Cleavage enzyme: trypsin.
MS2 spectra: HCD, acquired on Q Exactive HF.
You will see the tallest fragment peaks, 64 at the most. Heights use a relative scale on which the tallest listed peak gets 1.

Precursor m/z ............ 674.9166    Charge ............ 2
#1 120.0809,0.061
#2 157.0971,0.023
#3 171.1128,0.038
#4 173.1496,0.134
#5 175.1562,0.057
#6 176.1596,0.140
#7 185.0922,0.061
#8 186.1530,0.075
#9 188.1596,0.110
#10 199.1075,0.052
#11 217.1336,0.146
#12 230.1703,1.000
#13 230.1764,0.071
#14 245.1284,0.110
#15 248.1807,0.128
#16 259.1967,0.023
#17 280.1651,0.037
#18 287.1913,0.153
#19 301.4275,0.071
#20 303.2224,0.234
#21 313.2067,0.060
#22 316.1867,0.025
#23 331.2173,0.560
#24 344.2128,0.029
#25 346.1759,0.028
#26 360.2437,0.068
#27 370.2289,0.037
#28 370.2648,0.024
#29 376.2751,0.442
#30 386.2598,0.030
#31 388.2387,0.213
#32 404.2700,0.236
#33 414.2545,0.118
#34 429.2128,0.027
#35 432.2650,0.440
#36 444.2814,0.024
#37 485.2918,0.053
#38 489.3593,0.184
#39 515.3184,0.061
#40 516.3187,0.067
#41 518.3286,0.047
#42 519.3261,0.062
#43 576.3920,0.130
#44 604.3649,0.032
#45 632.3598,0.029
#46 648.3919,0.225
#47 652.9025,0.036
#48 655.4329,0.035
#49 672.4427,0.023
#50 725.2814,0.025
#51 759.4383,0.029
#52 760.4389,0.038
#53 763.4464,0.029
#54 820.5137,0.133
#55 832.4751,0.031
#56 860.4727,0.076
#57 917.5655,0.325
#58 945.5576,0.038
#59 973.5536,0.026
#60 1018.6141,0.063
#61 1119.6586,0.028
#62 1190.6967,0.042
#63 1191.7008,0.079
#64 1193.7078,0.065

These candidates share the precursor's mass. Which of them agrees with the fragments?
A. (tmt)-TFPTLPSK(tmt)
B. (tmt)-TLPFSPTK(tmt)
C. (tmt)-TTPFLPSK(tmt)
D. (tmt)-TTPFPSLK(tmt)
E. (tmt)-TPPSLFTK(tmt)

Answer: D

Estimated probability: 0.99
Peak labels:
m/z 230.1703: tag ion
m/z 331.2173: b(1)
m/z 376.2751: y(1)
m/z 432.2650: b(2)
m/z 917.5655: y(6)
m/z 404.2700: a(2)
m/z 303.2224: a(1)
m/z 489.3593: y(2)
m/z 217.1336: int PF-CO
m/z 820.5137: y(5)
m/z 576.3920: y(3)
m/z 414.2545: b(2)-H2O
m/z 245.1284: int PF
m/z 860.4727: b(6)
m/z 1018.6141: y(7)
m/z 120.0809: immonium F
m/z 185.0922: int PS
m/z 199.1075: int TP
m/z 171.1128: int TP-CO
m/z 945.5576: a(7)
m/z 655.4329: y(4)-H2O
m/z 832.4751: a(6)
m/z 346.1759: int TPF
m/z 429.2128: int PFPS
m/z 973.5536: b(7)
m/z 157.0971: int PS-CO